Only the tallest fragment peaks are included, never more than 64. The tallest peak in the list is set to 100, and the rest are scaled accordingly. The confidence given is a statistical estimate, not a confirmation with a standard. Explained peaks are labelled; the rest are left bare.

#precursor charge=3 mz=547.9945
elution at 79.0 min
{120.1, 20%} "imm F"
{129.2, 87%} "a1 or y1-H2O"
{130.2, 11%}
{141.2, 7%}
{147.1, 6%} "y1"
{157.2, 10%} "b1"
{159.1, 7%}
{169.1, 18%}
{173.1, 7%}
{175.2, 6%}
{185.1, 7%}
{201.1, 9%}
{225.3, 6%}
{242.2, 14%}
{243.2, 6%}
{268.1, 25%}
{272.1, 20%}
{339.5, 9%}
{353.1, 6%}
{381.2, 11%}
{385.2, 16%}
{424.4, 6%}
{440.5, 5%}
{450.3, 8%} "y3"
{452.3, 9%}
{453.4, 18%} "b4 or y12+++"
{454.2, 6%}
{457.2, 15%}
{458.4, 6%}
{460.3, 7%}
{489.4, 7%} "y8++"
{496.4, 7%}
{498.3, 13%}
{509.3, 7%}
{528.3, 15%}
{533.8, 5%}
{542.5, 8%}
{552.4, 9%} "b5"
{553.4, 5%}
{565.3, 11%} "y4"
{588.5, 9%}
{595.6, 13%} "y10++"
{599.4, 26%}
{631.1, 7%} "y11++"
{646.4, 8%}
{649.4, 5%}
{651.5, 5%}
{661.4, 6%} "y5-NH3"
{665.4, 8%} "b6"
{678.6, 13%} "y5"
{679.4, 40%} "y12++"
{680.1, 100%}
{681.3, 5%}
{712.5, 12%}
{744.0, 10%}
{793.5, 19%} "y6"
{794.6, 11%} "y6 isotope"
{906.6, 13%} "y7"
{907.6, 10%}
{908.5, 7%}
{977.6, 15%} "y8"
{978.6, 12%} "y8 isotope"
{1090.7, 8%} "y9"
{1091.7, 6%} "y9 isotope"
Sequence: [Carbamyl]-LKPAVIALDIDRFK
Confidence: 85%
Close rivals: LK[Carbamyl]PAVIALDIDRFK, probability 5%
Modified residues: carbamylation on the N-terminus; Calculated monoisotopic mass: 1640.9614 Da; Explained intensity: 41%; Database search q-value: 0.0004; Neutral mass: 1640.962 Da; Order not shown by the fragments: R12-F13

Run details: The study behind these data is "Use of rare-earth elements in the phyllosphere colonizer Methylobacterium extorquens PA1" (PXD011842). The sample was taken from Methylorubrum extorquens PA1. Sample details: strain: PA1; material: bacterial cells. The proteins had been digested by trypsin. Which instrument and fragmentation? Orbitrap Fusion and HCD. The fragment scans are low resolution (about ±0.5 m/z).